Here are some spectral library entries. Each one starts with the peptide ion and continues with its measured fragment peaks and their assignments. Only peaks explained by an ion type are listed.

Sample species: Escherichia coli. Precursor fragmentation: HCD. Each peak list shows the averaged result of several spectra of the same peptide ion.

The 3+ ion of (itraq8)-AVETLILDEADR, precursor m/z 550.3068
102.056	28	imm E
158.094	17	y1-NH3
175.120	88	y1
187.145	12	int TL-CO
201.126	7	int VE-CO
215.141	7	int TL
217.082	6	int DE-CO
229.120	16	int VE
245.078	14	int DE
273.121	15	y2-NH3
290.148	6	y2
305.211	17	tag ion
344.159	9	y3-NH3
348.255	7	a1
358.163	6	int LDE
361.186	28	y3
376.249	100	b1
447.323	9	a2
472.218	8	y4-H2O
475.319	60	b2
490.230	58	y4
588.232	6	y5-NH3
604.363	57	b3
605.256	66	y5
677.413	6	a4
687.401	57	b4-H2O
705.411	54	b4
718.342	75	y6
790.498	6	a5
800.482	13	b5-H2O
818.496	27	b5
831.427	42	y7
944.510	6	y8
Certainty: 99%

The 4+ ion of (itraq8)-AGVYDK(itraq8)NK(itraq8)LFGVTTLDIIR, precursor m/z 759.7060
136.077	75	imm Y
175.121	100	y1
288.205	16	y2
305.213	65	tag ion
376.249	42	b1
401.290	49	y3
433.274	34	b2
532.340	19	b3
559.335	18	y10-NH3^2
634.722	20	b9^3
730.457	16	y6
810.441	28	b5
831.503	29	y7
987.612	32	y9
1117.642	16	y10-NH3
1134.676	32	y10
1247.734	18	y11
Certainty: 99%

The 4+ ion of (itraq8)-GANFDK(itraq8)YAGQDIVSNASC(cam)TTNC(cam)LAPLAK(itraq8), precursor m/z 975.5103
133.044	11	imm C(cam)
136.077	5	imm Y
183.150	17	int PL-CO
211.145	11	int PL
275.082	9	int NC(cam)
282.182	7	int LAP
305.211	19	tag ion
362.235	7	b1
366.751	18	y4^2
388.169	5	int NC(cam)L
451.319	42	y1
522.356	36	y2
621.357	6	b6^2
635.442	11	y3
702.890	9	b7^2
732.495	100	y4
738.413	12	b8^2
803.533	31	y5
809.414	14	b5
830.948	5	b10^2
888.466	37	b11^2
916.618	9	y6
945.007	25	b12^2
994.546	28	b13^2
1038.047	6	b14^2
1095.091	11	b15^2
1130.602	8	b16^2
1131.099	14	b16^2+i
1174.102	5	b17^2
Certainty: 99%

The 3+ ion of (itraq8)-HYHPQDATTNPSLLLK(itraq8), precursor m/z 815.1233
110.072	74	imm H
274.189	33	y2-NH3^2
280.168	14	int PSL-H2O
298.178	14	int PSL
305.211	45	tag ion
341.148	23	int PQD
371.702	15	b3^2
411.262	10	int PSLL
412.185	11	int PQDA
414.276	19	a1
442.273	45	b1
451.318	100	y1
541.772	39	b6^2
564.404	51	y2
605.334	28	b2
618.811	17	b8-H2O^2
677.489	28	y3
714.399	21	a3
726.351	13	b10-H2O^2
735.359	31	b10^2
742.393	61	b3
790.568	15	y4
818.401	10	b12-H2O^2
877.599	12	y5
974.660	30	y6
1469.697	10	b10
Certainty: 99%

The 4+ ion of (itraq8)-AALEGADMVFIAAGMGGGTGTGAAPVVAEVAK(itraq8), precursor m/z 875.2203
102.056	13	imm E
104.054	67	imm M
141.104	21	int AP-CO
169.098	14	int AP
169.135	37	int PV-CO
171.114	12	int VA
197.130	42	int PV
233.167	15	int FI-CO
244.094	11	int GAD
261.161	14	int FI
268.168	11	int APV
296.199	17	int PVV
305.212	30	tag ion
376.249	18	b1
447.288	16	b2
451.319	100	y1
496.281	13	int PVVAE
522.358	65	y2
560.373	14	b3
621.427	31	y3
689.418	17	b4
750.469	23	y4
817.477	11	b6
821.507	35	y5
920.579	19	y6
932.505	71	b7
1063.546	65	b8
1116.703	57	y8
1162.617	64	b9
1187.741	12	y9
1309.684	41	b10
Certainty: 99%

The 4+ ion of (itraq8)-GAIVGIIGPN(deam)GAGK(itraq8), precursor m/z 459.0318
127.088	27	int GP-CO
129.103	5	int VG-CO
143.120	12	int GI-CO
155.083	12	int GP
157.098	4	int VG
171.113	8	int GI
213.088	14	int PN(deam)
270.110	18	int GPN(deam)
270.183	7	int IVG
305.212	13	tag ion
327.132	6	int GPN(deam)G
362.233	35	b1
405.276	28	a2
424.744	34	y6^2
433.271	100	b2
451.318	19	y1
453.254	9	y7^2
508.341	56	y2
518.361	16	a3
546.356	64	b3
579.380	9	y3
636.402	18	y4
702.447	36	b5
751.427	23	y5
815.532	11	b6
848.478	4	y6
Certainty: 99%